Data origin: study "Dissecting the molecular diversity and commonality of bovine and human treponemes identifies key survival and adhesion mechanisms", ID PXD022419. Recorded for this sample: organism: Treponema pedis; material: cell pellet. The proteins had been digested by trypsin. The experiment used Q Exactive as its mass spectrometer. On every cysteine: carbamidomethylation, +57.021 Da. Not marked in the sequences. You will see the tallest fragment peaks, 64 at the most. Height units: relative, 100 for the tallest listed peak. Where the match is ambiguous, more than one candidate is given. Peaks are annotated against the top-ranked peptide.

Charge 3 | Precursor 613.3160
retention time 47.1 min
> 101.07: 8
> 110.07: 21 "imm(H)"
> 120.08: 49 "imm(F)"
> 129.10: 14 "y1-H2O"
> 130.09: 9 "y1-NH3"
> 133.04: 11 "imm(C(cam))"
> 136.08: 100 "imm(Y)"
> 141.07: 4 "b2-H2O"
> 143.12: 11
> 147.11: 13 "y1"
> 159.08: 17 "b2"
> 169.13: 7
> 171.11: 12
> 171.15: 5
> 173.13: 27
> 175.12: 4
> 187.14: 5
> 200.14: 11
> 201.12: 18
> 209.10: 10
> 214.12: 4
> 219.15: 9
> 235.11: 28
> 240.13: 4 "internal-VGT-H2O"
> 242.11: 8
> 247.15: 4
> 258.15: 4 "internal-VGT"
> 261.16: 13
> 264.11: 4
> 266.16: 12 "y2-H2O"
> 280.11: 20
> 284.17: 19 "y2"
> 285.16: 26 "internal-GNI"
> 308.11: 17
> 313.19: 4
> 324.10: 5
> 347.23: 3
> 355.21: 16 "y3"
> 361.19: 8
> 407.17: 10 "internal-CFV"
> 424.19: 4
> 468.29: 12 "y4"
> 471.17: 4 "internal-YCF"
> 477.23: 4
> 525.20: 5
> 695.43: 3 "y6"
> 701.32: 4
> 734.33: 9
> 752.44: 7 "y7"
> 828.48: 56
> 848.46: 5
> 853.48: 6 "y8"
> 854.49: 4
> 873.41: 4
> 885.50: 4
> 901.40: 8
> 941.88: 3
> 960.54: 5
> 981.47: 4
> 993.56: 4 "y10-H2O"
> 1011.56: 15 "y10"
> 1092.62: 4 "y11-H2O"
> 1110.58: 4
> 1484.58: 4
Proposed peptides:
1) TGYCFVVGTTGNILAHK: 0.99
PTMs: only the fixed ones
Elemental formula: C82H128N22O24S
Theoretical neutral mass: 1836.9193 Da
Error: +3.8 ppm
Bonds covered: 9 of 16
Neutral mass: 1836.926 Da